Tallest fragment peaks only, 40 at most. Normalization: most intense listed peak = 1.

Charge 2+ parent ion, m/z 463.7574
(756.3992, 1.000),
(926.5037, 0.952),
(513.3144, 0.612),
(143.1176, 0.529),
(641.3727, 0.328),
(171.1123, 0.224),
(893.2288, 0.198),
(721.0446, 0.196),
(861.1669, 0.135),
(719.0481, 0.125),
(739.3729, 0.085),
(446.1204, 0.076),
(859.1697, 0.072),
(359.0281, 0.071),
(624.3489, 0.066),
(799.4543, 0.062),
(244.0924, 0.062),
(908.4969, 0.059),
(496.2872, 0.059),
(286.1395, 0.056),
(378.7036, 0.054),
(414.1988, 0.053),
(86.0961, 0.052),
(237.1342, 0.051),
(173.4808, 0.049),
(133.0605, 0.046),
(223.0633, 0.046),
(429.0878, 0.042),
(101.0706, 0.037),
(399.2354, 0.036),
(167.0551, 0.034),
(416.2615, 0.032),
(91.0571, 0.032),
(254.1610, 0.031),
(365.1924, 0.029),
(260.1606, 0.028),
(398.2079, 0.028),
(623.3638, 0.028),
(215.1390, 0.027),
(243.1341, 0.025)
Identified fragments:
mz,ion
86.0961,Imm-L/I
101.0706,Imm-Q
143.1176,a2
171.1123,b2
243.1341,y2-NH3
244.0924,int. DQ
254.1610,int. PR
260.1606,y2
286.1395,b3
378.7036,y6^2+
398.2079,b7^2+
399.2354,y3-NH3
414.1988,b4
416.2615,y3
496.2872,y4-NH3
513.3144,y4
624.3489,y5-NH3
641.3727,y5
739.3729,y6-NH3
756.3992,y6
926.5037,parent
Likeliest peptide: AVDQPRQL, probability 0.99
Modified residues: none
Calculated monoisotopic mass: 925.4981 Da
Precursor error: +2.3 ppm
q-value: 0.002
Source protein: Methyl-CpG-binding domain protein 3 (MBD3, O95983)
Taxon: Homo sapiens
Observed mass: 925.500 Da
Order not shown by the fragments: A1-V2

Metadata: Biological source: Homo sapiens. Sample details: run type: fraction series; strain: SK-N-MC expressing HLA-A*02:01; material: cells; health: Ewing sarcoma; treatment: untreated; extract: HLA class I peptides (bb7.2 immunoprecipitation); fraction: 1. The peptides were not produced by a protease digestion step. The instrument in this experiment was Orbitrap Fusion.